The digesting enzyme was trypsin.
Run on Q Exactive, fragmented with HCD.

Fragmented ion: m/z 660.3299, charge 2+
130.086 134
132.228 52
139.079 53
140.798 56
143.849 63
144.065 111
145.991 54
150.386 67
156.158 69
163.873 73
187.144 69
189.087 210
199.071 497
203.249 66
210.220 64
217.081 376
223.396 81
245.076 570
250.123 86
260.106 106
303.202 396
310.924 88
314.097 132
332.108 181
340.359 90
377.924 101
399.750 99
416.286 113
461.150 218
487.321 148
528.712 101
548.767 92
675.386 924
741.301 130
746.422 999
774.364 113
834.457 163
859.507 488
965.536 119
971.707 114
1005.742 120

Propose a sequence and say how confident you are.
DTDELAGMALGVK
Match confidence: 99%

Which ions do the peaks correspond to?
130.086 y1-NH3 | 189.087 a2 | 199.071 b2-H2O | 217.081 b2 | 245.076 int. DE | 260.106 int. AGM | 303.202 y3 | 314.097 b3-H2O | 332.108 b3 | 416.286 y4 | 461.150 b4 | 487.321 y5 | 675.386 y7 | 746.422 y8 | 859.507 y9

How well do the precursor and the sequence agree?
That is an error of +1.0 ppm, since the calculated m/z is 660.3292.